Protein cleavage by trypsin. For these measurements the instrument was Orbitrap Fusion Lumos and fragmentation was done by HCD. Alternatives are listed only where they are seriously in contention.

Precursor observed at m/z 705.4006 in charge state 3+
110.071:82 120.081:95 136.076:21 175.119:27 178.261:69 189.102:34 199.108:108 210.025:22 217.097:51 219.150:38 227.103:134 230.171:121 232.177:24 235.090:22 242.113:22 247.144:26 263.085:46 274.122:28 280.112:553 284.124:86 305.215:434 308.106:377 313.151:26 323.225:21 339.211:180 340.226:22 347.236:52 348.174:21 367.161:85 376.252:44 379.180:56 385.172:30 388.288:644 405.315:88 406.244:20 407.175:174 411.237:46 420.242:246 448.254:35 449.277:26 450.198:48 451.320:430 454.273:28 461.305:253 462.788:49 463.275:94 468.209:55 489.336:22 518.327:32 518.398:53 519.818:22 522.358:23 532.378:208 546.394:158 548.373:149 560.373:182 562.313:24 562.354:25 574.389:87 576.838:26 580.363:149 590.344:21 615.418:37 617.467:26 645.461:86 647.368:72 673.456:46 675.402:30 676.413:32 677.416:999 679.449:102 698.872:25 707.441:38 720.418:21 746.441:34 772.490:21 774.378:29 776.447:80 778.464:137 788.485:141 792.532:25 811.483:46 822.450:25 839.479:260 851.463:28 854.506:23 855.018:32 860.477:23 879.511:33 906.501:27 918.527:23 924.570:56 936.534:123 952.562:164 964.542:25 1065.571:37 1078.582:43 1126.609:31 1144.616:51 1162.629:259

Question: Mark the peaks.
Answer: imm F = 120.081, internal TP = 199.108, internal FV-CO = 219.150, internal PE = 227.103, internal FV = 247.144, a2 = 280.112, internal PEG = 284.124, cleaved tag = 305.215, b2 = 308.106, y3²⁺ = 339.211, a3 = 379.180, internal PEGT = 385.172, b3 = 407.175, b4-H2O²⁺ = 411.237, b4²⁺ = 420.242, y1 = 451.320, internal K(tmtpro)L-CO = 518.398, internal VK(tmtpro) = 532.378, internal K(tmtpro)L = 546.394, y2-H2O = 562.354, y2 = 580.363, internal VK(tmtpro)L = 645.461, y3 = 677.416, internal FVK(tmtpro) = 679.449, internal K(tmtpro)LPE = 772.490, y4 = 778.464, internal FVK(tmtpro)L = 792.532, a4 = 811.483, b4-NH3 = 822.450, b4 = 839.479, y10²⁺ = 854.506, y5 = 879.511, y6-H2O = 918.527, a5 = 924.570, y6 = 936.534, b5 = 952.562, y7 = 1065.571, y8-H2O = 1144.616, y8 = 1162.629

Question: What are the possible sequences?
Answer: C(cam)FVK(tmtpro)LPEGTTPEK(tmtpro)
Chance of being right: 0.99

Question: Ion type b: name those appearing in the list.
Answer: b2, b3, b4 and b5.

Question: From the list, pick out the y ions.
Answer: y1, y2, y3, y4, y5, y6, y7, y8 and y10.

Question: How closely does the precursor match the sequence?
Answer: m/z (calc) = 705.3986; error = +2.9 ppm.

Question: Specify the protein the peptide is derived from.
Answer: Serotransferrin (Tf, Q921I1), residues 655 to 667.